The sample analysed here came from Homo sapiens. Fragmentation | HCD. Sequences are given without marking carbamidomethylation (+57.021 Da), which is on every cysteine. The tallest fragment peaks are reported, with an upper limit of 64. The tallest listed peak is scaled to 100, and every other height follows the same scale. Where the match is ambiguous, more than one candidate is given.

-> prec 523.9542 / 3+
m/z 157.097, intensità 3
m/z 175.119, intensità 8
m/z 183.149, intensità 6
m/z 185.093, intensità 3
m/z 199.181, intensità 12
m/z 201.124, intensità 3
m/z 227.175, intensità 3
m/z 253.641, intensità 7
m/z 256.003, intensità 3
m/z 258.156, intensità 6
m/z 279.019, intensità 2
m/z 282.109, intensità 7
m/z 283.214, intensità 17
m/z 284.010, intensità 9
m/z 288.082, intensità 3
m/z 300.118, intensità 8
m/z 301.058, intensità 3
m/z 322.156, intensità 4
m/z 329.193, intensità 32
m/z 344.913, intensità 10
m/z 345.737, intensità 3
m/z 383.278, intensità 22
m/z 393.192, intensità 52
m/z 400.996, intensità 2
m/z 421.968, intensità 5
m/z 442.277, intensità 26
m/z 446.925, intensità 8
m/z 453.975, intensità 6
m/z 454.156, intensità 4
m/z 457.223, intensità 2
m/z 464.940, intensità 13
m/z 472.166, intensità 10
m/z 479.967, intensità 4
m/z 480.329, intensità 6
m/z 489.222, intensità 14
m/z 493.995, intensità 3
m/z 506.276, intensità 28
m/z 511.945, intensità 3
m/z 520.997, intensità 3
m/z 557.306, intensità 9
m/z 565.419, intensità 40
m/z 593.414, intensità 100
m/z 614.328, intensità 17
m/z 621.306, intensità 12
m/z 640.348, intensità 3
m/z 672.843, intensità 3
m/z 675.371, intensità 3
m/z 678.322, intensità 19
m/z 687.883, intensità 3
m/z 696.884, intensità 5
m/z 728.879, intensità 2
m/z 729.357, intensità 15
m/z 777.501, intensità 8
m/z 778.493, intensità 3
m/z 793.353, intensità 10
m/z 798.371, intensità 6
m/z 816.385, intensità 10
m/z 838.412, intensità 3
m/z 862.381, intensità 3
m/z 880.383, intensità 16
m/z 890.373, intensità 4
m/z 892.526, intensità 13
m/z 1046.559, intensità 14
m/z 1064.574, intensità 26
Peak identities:
175.119	y1 +R
322.156	y2 +M[Oxidation]
393.192	y3 +A
506.276	y4 +I
253.641	y4^2
621.306	y5 +D
678.322	y6 +G
793.353	y7 +D
880.383	y8 +S
489.222	y9^2 +P
728.879	y13^2
227.175	b2 +LL
383.278	b3 +R
480.329	b4 +P
593.414	b5 +L
345.737	b6^2 +P
777.501	b7 +S
892.526	b8 +D
1064.574	b10 +GD
258.156	y2-64
329.193	y3-64
442.277	y4-64
557.306	y5-64
614.328	y6-64
729.357	y7-64
816.385	y8-64
862.381	y8-18
457.223	y9-64^2
696.884	y13-64^2
1046.559	b10-18
199.181	a2
565.419	a5
157.097	int. PS-28
185.093	int. PS
282.109	int. PSD-18
288.082	int. DGD
300.118	int. PSD
472.166	int. PSDGD
Match: LLRPLPSDGDIAM[Oxidation]R [confident, 99%]
PTMs: oxidation on M13; Elemental formula: C67H116N20O21S; Calculated mass: 1568.8345 Da; Precursor mass error: +4.0 ppm; Backbone bonds with an ion: 13 of 13; From protein: Golgi-associated RAB2 interactor protein 5A (GARIN5A, Q6IPT2); Order not shown by the fragments: none